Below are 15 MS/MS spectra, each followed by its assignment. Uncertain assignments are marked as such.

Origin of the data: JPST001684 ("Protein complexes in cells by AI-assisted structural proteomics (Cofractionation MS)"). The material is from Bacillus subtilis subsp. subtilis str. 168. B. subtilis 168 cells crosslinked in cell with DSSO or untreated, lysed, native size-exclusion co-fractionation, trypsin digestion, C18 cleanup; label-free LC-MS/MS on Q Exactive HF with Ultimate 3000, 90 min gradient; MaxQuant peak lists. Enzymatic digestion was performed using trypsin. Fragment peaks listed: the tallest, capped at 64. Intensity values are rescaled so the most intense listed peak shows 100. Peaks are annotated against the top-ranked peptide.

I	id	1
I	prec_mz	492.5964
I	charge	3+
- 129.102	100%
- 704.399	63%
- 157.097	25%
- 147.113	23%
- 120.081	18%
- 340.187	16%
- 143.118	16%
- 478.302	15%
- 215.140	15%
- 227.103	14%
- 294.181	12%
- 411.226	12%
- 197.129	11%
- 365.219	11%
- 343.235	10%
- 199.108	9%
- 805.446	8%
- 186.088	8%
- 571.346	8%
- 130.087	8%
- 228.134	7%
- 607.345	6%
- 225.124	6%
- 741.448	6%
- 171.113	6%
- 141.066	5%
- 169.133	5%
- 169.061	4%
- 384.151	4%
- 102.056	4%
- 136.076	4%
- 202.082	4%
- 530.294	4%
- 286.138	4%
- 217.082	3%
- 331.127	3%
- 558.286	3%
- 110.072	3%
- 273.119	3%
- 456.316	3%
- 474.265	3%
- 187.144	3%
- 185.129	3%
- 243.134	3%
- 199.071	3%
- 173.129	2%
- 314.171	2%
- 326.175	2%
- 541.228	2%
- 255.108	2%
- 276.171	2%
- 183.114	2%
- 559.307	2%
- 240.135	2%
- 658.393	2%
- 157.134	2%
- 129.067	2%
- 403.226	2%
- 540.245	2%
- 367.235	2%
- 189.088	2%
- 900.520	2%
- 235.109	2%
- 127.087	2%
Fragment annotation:
* 102.056 = imm. E
* 120.081 = imm. F
* 129.102 = a_2
* 130.087 = y_1-NH3
* 143.118 = VA-CO internal
* 147.113 = y_1
* 157.097 = b_2
* 157.134 = LA-CO internal
* 171.113 = VA internal
* 183.114 = y_3 2+
* 185.129 = LA internal
* 186.088 = AN internal
* 187.144 = LT-CO internal
* 189.088 = SE-CO internal
* 197.129 = LT-H2O internal
* 199.071 = SE-H2O internal
* 199.108 = TP internal
* 202.082 = NS internal
* 215.140 = LT internal
* 217.082 = SE internal
* 225.124 = EL-H2O internal
* 227.103 = PE internal
* 228.134 = b_3
* 243.134 = EL internal
* 255.108 = ANS-H2O internal
* 273.119 = ANS internal
* 276.171 = y_2-H2O
* 294.181 = y_2
* 314.171 = ELA internal
* 331.127 = NSE internal
* 340.187 = PEL internal
* 365.219 = y_3
* 403.226 = y_7 2+
* 411.226 = PELA internal
* 478.302 = y_4
* 540.245 = b_6-H2O
* 541.228 = b_6-NH3
* 607.345 = y_5
* 704.399 = y_6
* 805.446 = y_7
* 900.520 = y_8-H2O
Leading candidate: GVANSELTPELAFK
ID confidence: 99%
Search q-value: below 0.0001
From protein: Phosphoglucosamine mutase (glmM, O34824)
Residues the ladder does not order: G1-V2, N4-L7

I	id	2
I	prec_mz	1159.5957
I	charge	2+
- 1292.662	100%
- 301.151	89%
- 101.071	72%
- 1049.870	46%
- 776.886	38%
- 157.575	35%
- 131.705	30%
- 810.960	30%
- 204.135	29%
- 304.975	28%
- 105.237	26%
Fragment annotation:
* 101.071 = imm. Q
* 204.135 = y_2
* 301.151 = b_3
* 1292.662 = y_13
Leading candidate: TAQLADGAAQVTSGIQSLDSSLGK
ID confidence: 60%

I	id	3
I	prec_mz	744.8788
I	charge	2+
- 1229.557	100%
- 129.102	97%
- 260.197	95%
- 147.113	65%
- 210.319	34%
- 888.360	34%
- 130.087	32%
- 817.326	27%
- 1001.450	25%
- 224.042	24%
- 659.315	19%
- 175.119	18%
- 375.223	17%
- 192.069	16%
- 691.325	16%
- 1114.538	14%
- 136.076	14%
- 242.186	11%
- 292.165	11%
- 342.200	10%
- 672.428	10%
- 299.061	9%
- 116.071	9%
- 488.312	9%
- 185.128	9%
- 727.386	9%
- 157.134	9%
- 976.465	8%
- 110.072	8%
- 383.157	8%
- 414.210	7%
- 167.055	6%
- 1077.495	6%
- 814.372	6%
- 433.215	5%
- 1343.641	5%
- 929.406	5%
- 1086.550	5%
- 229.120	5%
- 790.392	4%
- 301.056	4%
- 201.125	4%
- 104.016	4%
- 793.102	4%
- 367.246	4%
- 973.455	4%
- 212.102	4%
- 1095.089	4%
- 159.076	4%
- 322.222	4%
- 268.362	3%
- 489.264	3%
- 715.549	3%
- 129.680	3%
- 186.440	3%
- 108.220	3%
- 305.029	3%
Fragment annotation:
* 129.102 = y_1-H2O
* 130.087 = y_1-NH3
* 147.113 = y_1
* 157.134 = AL-CO internal
* 185.128 = AL internal
* 201.125 = LD-CO internal
* 229.120 = LD internal
* 242.186 = y_2-H2O
* 260.197 = y_2
* 342.200 = LLD internal
* 375.223 = y_3
* 414.210 = b_3
* 488.312 = y_4
* 672.428 = y_6
* 817.326 = b_6
* 888.360 = b_7
* 973.455 = a_8
* 1001.450 = b_8
* 1114.538 = b_9
* 1229.557 = b_10
Leading candidate: RQEC[+71.0371]NDALLDLK
ID confidence: 90%
From protein: Galactokinase (galK, P39574)

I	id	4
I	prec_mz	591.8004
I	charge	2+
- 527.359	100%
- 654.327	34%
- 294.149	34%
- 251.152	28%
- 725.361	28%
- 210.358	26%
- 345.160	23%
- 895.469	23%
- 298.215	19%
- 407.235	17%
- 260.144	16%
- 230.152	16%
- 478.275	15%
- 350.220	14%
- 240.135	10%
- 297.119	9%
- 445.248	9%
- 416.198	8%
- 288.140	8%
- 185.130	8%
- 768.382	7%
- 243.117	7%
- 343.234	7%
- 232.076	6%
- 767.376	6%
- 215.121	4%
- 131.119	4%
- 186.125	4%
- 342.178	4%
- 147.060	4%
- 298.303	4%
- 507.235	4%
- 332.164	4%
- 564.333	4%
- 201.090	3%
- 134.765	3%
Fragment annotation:
* 260.144 = a_2
* 288.140 = b_2
* 345.160 = b_3
* 416.198 = C[+71.0371]GIA internal
* 654.327 = y_6
* 725.361 = y_7
* 895.469 = y_9
Leading candidate: LC[+71.0371]GIAPGSHEK
ID confidence: 90%
From protein: Probable 4-aminobutyrate aminotransferase (gabT, P94427)

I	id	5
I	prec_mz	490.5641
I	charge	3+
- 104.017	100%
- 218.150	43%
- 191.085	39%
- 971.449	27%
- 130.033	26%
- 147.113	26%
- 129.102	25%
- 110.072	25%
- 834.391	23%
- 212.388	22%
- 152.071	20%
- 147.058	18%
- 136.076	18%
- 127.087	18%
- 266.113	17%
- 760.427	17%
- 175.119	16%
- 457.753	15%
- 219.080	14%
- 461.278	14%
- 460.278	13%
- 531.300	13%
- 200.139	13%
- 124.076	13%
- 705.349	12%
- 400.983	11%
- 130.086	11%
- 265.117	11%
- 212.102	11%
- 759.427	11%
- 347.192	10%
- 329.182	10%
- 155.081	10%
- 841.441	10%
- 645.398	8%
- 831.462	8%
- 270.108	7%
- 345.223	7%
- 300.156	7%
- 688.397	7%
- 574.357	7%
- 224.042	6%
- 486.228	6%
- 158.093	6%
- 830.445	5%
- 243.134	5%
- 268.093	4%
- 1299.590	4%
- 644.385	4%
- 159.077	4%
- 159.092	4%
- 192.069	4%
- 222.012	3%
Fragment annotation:
* 110.072 = imm. H
* 147.058 = a_1
* 158.093 = y_1-NH3
* 159.092 = imm. W
* 175.119 = y_1
* 345.223 = y_3
* 486.228 = y_7 2+
* 531.300 = y_4
* 705.349 = y_5
* 834.391 = y_6
* 971.449 = y_7
Leading candidate: C[+71.0371]PNIHEC[+71.0371]WAVR
ID confidence: 90%
From protein: Lipoyl synthase (lipA, O32129)

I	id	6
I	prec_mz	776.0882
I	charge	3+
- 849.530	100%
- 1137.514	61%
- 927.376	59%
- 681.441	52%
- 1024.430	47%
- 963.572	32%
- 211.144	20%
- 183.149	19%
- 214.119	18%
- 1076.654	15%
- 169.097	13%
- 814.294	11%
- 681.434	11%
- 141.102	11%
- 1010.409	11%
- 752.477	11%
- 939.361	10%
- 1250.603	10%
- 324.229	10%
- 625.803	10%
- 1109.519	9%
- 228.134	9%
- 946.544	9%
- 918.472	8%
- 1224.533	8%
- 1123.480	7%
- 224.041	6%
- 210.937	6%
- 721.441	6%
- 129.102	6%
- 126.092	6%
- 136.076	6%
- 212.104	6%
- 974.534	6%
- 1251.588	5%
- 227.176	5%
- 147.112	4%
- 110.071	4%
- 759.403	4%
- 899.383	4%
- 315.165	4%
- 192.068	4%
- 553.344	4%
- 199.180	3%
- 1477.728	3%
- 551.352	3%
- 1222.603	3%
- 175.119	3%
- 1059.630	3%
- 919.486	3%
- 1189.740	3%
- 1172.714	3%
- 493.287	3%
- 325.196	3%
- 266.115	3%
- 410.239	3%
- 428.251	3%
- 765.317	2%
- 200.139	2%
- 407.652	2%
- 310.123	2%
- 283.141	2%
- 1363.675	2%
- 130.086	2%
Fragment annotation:
* 110.071 = imm. H
* 129.102 = y_1-H2O
* 130.086 = y_1-NH3
* 136.076 = imm. Y
* 141.102 = PA-CO internal
* 147.112 = y_1
* 169.097 = PA internal
* 183.149 = IP-CO internal
* 199.180 = II-CO internal
* 200.139 = LN-CO internal
* 211.144 = IP internal
* 212.104 = NP internal
* 227.176 = II internal
* 228.134 = LN internal
* 283.141 = NPA internal
* 310.123 = a_2
* 324.229 = IPI internal
* 325.196 = PAR internal
* 407.652 = b_6 2+
* 493.287 = PAPAR internal
* 551.352 = PIILN internal
* 625.803 = b_10 2+
* 681.441 = y_6
* 752.477 = y_7
* 814.294 = b_6
* 849.530 = y_8
* 899.383 = a_7
* 927.376 = b_7
* 946.544 = y_9-NH3
* 963.572 = y_9
* 1024.430 = b_8
* 1059.630 = y_10-NH3
* 1076.654 = y_10
* 1109.519 = a_9
* 1137.514 = b_9
* 1172.714 = y_11-NH3
* 1189.740 = y_11
* 1222.603 = a_10
* 1250.603 = b_10
* 1363.675 = b_11
* 1477.728 = b_12
Leading candidate: YC[+71.0371]HSHDIPIILNPAPARPLK
ID confidence: 90%
From protein: Ribokinase (rbsK, P36945)

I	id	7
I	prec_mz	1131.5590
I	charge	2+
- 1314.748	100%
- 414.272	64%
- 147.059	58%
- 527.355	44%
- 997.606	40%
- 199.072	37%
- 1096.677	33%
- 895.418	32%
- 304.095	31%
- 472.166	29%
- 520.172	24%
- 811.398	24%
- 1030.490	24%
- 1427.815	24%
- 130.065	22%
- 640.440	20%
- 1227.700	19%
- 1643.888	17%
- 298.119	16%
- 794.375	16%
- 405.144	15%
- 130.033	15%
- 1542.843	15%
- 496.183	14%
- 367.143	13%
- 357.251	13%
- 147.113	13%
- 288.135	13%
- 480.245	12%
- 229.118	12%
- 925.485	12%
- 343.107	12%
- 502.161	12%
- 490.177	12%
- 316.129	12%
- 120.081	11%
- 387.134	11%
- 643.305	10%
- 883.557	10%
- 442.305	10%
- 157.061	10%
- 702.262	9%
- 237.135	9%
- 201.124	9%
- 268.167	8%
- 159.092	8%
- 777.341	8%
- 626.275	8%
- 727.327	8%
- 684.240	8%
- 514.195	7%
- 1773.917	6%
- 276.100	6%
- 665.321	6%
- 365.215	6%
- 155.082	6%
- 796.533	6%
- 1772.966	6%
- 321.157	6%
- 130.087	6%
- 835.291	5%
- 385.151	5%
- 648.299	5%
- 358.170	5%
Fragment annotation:
* 130.087 = y_1-NH3
* 147.113 = y_1
* 155.082 = GP internal
* 159.092 = imm. W
* 201.124 = IS internal
* 229.118 = DI internal
* 268.167 = LGP internal
* 276.100 = C[+71.0371]E-CO internal
* 288.135 = a_2
* 298.119 = b_2-H2O
* 304.095 = C[+71.0371]E internal
* 316.129 = b_2
* 357.251 = y_3
* 358.170 = VNSG internal
* 387.134 = C[+71.0371]ET-H2O internal
* 405.144 = C[+71.0371]ET internal
* 414.272 = y_4
* 472.166 = b_3-H2O
* 490.177 = b_3
* 520.172 = C[+71.0371]ETD internal
* 527.355 = y_5
* 640.440 = y_6
* 702.262 = b_5-H2O
* 796.533 = y_8
* 835.291 = b_6
* 883.557 = y_9
* 997.606 = y_10
* 1096.677 = y_11
* 1227.700 = y_12
* 1314.748 = y_13
* 1427.815 = y_14
* 1542.843 = y_15
* 1643.888 = y_16
* 1772.966 = y_17
Leading candidate: EWC[+71.0371]ETDISMVNSGVILGPLK
ID confidence: 90%
From protein: Uncharacterized metallophosphoesterase YunD (yunD, O32133)

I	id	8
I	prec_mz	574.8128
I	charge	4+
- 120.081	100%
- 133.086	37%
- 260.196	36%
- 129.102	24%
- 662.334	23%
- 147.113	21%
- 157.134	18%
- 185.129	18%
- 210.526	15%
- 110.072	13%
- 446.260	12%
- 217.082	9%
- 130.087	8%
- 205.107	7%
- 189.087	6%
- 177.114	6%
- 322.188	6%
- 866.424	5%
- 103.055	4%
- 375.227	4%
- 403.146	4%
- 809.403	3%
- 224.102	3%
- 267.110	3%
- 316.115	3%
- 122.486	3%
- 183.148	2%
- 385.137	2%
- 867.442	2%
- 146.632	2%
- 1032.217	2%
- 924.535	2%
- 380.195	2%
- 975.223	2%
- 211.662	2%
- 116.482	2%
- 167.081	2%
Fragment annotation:
* 110.072 = imm. H
* 120.081 = imm. F
* 129.102 = y_1-H2O
* 130.087 = y_1-NH3
* 147.113 = y_1
* 157.134 = a_2
* 185.129 = b_2
* 189.087 = SE-CO internal
* 217.082 = SE internal
* 260.196 = y_2
* 267.110 = EH internal
* 316.115 = EAD internal
* 375.227 = y_3
* 380.195 = LEH internal
* 403.146 = SEAD internal
* 446.260 = y_4
* 662.334 = y_6
* 809.403 = y_7
* 866.424 = y_8
Leading candidate: IALEHGVRPVVGTTGFSEADLK
ID confidence: 90%
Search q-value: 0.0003
From protein: 4-hydroxy-tetrahydrodipicolinate reductase (dapB, P42976)
Residues the ladder does not order: I1-A2, L3-T14, S17-E18

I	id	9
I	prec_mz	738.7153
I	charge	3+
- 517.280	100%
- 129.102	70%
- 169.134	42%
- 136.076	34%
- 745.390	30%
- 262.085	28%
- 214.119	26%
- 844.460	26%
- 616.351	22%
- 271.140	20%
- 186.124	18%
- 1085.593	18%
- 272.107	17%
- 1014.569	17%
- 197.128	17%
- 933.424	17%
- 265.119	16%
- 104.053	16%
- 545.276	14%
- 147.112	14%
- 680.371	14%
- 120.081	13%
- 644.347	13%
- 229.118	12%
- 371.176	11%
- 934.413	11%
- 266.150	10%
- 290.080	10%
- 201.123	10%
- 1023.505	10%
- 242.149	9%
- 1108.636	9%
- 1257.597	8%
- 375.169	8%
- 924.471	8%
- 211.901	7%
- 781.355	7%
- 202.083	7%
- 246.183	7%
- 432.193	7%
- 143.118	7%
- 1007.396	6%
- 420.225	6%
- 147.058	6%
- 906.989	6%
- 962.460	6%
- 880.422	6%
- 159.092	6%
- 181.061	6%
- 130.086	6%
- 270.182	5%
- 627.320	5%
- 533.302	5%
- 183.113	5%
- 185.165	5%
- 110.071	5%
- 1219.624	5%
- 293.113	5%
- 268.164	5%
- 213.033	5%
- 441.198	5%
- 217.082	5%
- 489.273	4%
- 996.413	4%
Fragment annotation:
* 104.053 = imm. M
* 129.102 = y_1-H2O
* 130.086 = y_1-NH3
* 147.112 = y_1
* 169.134 = PV-CO internal
* 197.128 = PV internal
* 201.123 = VE-CO internal
* 229.118 = VE internal
* 242.149 = AGL internal
* 246.183 = y_2
* 262.085 = b_2
* 268.164 = PVA internal
* 270.182 = GLV internal
* 272.107 = PC[+71.0371] internal
* 290.080 = C[+71.0371]D internal
* 371.176 = VPC[+71.0371] internal
* 375.169 = b_3
* 420.225 = y_3
* 432.193 = b_4
* 517.280 = y_4
* 545.276 = b_5
* 616.351 = y_5
* 627.320 = b_6-NH3
* 644.347 = b_6
* 745.390 = y_6
* 844.460 = y_7
* 933.424 = b_8
* 1014.569 = y_9
* 1085.593 = y_10
* 1257.597 = b_12
Leading candidate: NM[+15.9949]LGLVC[+71.0371]DPVAGLVEVPC[+71.0371]VK
ID confidence: 90%
From protein: Probable L-serine dehydratase, alpha chain (sdaAA, O34607)

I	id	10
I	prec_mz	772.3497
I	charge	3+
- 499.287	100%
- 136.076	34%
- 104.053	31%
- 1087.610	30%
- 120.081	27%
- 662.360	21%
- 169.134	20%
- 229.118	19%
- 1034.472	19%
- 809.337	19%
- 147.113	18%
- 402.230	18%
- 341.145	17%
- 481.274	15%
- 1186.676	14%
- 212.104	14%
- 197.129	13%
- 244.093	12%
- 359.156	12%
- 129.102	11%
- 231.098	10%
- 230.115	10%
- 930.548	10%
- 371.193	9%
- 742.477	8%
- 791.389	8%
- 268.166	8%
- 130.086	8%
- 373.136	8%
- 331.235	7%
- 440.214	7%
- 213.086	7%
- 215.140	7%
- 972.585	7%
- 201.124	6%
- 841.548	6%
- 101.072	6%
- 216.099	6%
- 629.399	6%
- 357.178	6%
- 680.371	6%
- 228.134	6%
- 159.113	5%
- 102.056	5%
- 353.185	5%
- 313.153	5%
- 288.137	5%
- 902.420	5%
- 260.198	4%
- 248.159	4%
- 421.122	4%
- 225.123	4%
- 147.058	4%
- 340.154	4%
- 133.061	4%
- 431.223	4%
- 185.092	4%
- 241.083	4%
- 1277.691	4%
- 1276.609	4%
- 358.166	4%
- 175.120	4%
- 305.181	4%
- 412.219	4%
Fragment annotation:
* 101.072 = imm. Q
* 102.056 = imm. E
* 104.053 = imm. M
* 120.081 = imm. F
* 129.102 = y_1-H2O
* 130.086 = y_1-NH3
* 136.076 = imm. Y
* 147.113 = y_1
* 201.124 = VE-CO internal
* 216.099 = DQ-CO internal
* 229.118 = VE internal
* 244.093 = DQ internal
* 248.159 = y_2
* 288.137 = b_2
* 305.181 = y_3
* 357.178 = LDQ internal
* 373.136 = DQE internal
* 402.230 = y_4
* 421.122 = C[+71.0371]MD internal
* 481.274 = y_5-H2O
* 499.287 = y_5
* 662.360 = y_6
* 791.389 = y_7
* 809.337 = b_6
* 902.420 = y_8-NH3
* 1034.472 = y_9
* 1276.609 = y_11
Leading candidate: IC[+71.0371]MDQFMVELDQEYPPGTK
ID confidence: 90%
From protein: Alanine racemase 1 (alr1, P10725)

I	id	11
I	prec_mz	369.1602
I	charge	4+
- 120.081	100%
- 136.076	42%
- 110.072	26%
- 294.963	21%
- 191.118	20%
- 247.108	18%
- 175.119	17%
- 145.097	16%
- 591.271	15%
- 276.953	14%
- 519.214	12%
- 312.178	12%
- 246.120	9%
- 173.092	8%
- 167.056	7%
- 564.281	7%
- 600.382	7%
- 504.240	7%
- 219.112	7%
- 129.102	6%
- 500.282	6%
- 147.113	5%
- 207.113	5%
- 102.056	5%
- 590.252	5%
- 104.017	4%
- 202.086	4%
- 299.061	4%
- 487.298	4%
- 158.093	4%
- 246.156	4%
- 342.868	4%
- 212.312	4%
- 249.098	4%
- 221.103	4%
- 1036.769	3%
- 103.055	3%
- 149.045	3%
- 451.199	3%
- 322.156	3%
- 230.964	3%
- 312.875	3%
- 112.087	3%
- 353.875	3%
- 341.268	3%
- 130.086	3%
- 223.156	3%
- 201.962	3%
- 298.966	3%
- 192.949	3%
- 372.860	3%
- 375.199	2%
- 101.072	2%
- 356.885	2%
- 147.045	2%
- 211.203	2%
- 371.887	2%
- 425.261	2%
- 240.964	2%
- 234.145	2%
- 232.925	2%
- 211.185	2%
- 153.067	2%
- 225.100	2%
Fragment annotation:
* 102.056 = a_1
* 110.072 = imm. H
* 112.087 = imm. R-NH3
* 136.076 = imm. Y
* 158.093 = y_1-NH3
* 175.119 = y_1
* 312.178 = y_2
* 425.261 = y_3
* 591.271 = y_9 2+
Leading candidate: EYEHSC[+71.0371]DNLHR
ID confidence: 90%
From protein: UPF0111 protein YkaA (ykaA, O34454)

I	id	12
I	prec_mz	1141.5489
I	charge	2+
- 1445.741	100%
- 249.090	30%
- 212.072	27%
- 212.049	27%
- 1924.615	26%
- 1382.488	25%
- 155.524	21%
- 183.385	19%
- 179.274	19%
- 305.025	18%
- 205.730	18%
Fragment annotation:
* 1445.741 = y_14
Leading candidate: AIEQM[+15.9949]TM[+15.9949]PQLGESVTEGTISK
ID confidence: 60%

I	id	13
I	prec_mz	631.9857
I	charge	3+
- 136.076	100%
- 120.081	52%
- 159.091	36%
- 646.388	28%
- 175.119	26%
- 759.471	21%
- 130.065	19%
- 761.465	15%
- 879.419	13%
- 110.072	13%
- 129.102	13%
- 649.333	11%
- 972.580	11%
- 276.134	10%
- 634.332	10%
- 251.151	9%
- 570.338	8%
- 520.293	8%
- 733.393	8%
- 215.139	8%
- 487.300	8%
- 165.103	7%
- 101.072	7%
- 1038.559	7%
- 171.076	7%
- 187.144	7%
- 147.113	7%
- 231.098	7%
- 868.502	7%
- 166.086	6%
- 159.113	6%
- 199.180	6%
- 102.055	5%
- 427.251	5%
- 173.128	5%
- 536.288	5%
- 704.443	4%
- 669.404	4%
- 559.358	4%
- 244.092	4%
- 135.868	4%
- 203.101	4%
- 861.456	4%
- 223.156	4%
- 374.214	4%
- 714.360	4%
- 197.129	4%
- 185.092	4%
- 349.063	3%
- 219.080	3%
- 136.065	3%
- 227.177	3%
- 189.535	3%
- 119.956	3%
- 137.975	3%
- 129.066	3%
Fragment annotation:
* 101.072 = imm. Q
* 120.081 = imm. F
* 159.091 = imm. W
* 175.119 = y_1
* 276.134 = b_2
* 374.214 = y_3
* 487.300 = y_4
* 570.338 = y_5-CH4SO
* 634.332 = y_5
* 669.404 = y_6-CH4SO
* 733.393 = y_6
* 861.456 = y_7
* 868.502 = y_8-CH4SO
Leading candidate: FQTVGGWWAQVM[+15.9949]LAQR
ID confidence: 90%
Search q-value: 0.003
From protein: Putative aminopeptidase YsdC (ysdC, P94521)
Residues the ladder does not order: F1-Q2, T3-A9, A14-Q15

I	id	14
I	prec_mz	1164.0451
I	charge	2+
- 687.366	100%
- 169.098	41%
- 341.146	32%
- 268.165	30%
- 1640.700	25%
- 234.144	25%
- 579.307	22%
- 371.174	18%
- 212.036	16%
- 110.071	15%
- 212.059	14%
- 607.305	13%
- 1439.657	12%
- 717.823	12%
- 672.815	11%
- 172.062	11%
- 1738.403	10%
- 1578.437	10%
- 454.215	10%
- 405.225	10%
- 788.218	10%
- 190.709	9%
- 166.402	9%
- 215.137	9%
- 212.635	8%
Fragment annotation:
* 110.071 = imm. H
* 169.098 = PA internal
* 234.144 = y_2
* 268.165 = PAV internal
* 341.146 = PQD internal
* 371.174 = b_4
* 405.225 = PAVH internal
* 579.307 = a_6
* 607.305 = b_6
* 687.366 = y_6
Leading candidate: AMPAVHSLLNDC[+71.0371]DMAPQDLSK
ID confidence: 60%

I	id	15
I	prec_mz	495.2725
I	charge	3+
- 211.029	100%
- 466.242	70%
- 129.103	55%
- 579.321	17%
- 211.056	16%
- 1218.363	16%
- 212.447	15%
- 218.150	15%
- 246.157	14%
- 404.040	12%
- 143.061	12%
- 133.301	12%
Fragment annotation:
* 466.242 = y_4
* 579.321 = y_5
Leading candidate: KPKPDPNQLSFGR
ID confidence: 60%